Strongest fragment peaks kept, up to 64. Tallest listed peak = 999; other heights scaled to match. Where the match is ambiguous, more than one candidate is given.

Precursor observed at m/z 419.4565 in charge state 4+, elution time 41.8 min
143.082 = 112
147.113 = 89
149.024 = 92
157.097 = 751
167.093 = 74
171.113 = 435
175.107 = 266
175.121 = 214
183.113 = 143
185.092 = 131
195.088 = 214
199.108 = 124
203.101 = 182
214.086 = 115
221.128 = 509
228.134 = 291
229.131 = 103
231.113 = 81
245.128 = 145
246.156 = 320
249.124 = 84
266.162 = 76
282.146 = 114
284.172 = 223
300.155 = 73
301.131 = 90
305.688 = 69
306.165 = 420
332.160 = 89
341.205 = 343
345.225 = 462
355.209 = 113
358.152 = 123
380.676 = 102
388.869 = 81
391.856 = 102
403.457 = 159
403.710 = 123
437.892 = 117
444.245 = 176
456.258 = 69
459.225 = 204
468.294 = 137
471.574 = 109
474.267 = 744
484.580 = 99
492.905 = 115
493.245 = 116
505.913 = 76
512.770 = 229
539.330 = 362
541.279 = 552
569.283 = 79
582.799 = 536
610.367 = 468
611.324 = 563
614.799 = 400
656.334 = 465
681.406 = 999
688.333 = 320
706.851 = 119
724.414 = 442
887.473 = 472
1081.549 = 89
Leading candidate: PTTFM(ox)GHYLHEVAR [99%]
PTMs: oxidation on M5
Chemical formula: C75H111N21O21S
Calculated monoisotopic mass: 1673.7984 Da
Bond coverage: 12 of 13
Source protein: Albumin (Alb, P07724)
Organism: Mus musculus
Measured neutral mass: 1673.797 Da
Cleavage: one end was not made by the enzyme
Residues the ladder does not order: P1-T2
Identified fragments: 175.12: y(1) +R, 246.16: y(2) +A, 345.23: y(3) +V, 474.27: y(4) +E, 611.32: y(5) +H, 306.17: y(5)(2+), 724.41: y(6) +L, 887.47: y(7) +Y, 444.25: y(7)(2+), 512.77: y(8)(2+) +H, 1081.55: y(9) +G, 541.28: y(9)(2+), 614.80: y(10)(2+) +M(ox), 688.33: y(11)(2+) +F, 459.23: y(11)(3+), 492.91: y(12)(3+) +T, 199.11: b(2) +PT, 300.16: b(3) +T, 229.13: y(2)-NH3, 456.26: y(4)-H2O, 582.80: y(10)-CH4SO(2+), 656.33: y(11)-CH4SO(2+), 282.15: b(3)-H2O, 171.11: a(2), 403.46: p-CH4SO(4+), 167.09: internal GH-CO, 175.11: internal TT-CO, 185.09: internal TT-H2O, 195.09: internal GH, 203.10: internal TT, 221.13: internal TF-CO, 231.11: internal TF-H2O, 249.12: internal TF, 301.13: internal HY, 358.15: internal GHY, 403.71: p-CH4SO(4+) 13C

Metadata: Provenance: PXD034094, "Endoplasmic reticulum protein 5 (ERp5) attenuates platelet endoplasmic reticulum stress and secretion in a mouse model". Sample species: Mus musculus. Proteins were proteolysed with trypsin. Acquisition details: instrument Q Exactive HF, fragmentation HCD.